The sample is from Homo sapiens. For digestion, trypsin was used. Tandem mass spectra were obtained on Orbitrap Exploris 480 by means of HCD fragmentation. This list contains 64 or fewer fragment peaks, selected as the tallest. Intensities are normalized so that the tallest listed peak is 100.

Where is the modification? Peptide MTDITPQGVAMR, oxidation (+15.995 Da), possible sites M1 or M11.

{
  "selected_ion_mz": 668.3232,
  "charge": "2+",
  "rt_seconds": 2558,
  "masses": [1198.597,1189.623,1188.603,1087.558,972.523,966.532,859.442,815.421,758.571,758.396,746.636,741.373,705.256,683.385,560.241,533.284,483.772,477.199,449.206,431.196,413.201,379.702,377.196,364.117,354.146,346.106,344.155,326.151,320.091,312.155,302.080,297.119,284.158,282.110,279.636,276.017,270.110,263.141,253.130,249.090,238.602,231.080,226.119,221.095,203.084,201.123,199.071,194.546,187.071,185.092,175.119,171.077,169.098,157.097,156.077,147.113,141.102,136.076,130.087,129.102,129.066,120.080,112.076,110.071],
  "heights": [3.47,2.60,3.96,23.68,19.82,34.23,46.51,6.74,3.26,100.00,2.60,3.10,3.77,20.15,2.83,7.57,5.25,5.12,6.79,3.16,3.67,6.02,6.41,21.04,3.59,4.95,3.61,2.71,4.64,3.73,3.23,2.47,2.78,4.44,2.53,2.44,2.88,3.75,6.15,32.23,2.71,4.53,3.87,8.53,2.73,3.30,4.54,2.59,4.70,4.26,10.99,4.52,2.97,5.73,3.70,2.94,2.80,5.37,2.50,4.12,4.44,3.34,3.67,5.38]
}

Modified at M1: M(ox)TDITPQGVAMR. There is a fit between b2 at 249.090, y7 at 758.396 and y8 at 859.442 and M1, and none between b2 at 249.090, y7 at 758.396 and y8 at 859.442 and M11.

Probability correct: 0.99
Peak annotations: 758.396 is y7, 859.442 is y8, 249.090 is b2, 1087.558 is y10, 364.117 is b3, 972.523 is y9, 175.119 is y1, 221.095 is a2, 533.284 is y5, 449.206 is a4, 377.196 is y3, 379.702 is y7²⁺, 157.097 is internal-GV, 477.199 is b4, 346.106 is b3-H2O, 231.080 is b2-H2O, 185.092 is b2-CH4SO, 129.102 is internal-GV-CO, 1188.603 is y11, 226.119 is internal-PQ, 413.201 is b4-CH4SO, 741.373 is y7-NH3, 560.241 is b5-H2O, 203.084 is internal-AM